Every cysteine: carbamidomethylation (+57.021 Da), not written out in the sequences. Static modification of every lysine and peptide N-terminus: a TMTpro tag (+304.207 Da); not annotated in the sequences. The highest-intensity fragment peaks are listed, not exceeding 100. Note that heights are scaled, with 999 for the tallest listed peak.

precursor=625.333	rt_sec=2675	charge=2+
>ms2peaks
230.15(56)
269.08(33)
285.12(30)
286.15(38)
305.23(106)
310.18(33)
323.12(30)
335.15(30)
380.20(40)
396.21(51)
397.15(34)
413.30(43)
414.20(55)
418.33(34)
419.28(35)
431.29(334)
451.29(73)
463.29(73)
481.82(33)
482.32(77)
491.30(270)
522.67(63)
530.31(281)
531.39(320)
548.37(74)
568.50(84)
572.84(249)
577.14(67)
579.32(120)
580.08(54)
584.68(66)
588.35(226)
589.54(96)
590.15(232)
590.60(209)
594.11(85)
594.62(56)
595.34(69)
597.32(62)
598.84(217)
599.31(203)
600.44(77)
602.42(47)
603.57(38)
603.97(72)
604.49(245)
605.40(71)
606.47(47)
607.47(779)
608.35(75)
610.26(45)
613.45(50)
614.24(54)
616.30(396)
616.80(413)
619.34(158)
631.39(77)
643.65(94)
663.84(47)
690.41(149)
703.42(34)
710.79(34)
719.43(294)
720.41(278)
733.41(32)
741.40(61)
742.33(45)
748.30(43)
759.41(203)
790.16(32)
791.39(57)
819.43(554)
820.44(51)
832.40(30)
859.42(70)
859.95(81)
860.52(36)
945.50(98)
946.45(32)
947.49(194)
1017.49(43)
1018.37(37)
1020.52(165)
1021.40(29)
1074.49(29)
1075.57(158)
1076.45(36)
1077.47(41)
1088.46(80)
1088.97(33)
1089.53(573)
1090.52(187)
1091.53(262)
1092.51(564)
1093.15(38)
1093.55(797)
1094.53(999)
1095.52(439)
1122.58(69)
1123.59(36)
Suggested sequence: WQAEQQR (0.99)
PTMs: only the fixed ones | Chemical formula: C48[13C]7H85N15[15N]2O16 | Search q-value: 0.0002 | Protein's organism: Streptomyces formicae | Observed mass: 1248.651 Da | Residues the ladder does not order: none
Ions assigned:
285.12: y2-H2O
286.15: y2-NH3
413.30: y3-H2O
414.20: y3-NH3
431.29: y3
463.29: a1
491.30: b1
602.42: b2-NH3
616.80: prec-H2O 2+
619.34: b2
631.39: y5
690.41: b3
741.40: y6-H2O
759.41: y6
819.43: b4
820.44: b4 M+1
947.49: b5
1075.57: b6
1076.45: b6 M+1

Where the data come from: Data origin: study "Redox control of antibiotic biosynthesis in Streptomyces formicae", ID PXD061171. Taxon: Streptomyces formicae. Conditions of this sample: material: whole-cell biomass; medium: SFM agar; time: 5 days growth. Digestion: trypsin. Note that the data were acquired on Orbitrap Eclipse with CID fragmentation. Fragment tolerance: 0.5 m/z.